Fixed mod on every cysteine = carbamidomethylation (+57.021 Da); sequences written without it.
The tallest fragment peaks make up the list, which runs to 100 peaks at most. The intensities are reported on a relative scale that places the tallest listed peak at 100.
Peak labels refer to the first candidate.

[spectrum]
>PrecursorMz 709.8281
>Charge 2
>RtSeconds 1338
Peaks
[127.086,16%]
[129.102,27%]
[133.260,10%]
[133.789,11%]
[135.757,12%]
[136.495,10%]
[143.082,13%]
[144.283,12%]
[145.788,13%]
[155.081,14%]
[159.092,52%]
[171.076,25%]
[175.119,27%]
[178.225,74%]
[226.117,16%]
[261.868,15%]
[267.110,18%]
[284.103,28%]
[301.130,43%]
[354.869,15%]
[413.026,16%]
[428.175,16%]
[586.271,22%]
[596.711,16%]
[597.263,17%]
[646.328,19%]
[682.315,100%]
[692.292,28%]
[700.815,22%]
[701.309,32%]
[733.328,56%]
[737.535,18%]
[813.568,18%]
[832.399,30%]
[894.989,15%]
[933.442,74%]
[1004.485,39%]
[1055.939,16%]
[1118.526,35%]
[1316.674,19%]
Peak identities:
733.328: y_6
832.399: y_7 +V
933.442: y_8 +T
1004.485: y_9 +A
1118.526: y_10 +N
301.130: b_2 +WN
129.102: y_1-H2O
284.103: b_2-NH3
701.309: precursor-NH3++
159.092: imm(W)
Possible sequences:
  WNNATVTTCHSK - 0.90
Modifications: only the fixed ones
Mass error: +0.6 ppm
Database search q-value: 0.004
Taxon: Homo sapiens
Order taken from the database: W1-N2, T7-K12

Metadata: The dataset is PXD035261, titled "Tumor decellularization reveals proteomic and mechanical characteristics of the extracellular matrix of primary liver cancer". Taxon: Homo sapiens. The proteins were cleaved with trypsin. Precursors were fragmented using HCD; instrument: Orbitrap Fusion Lumos.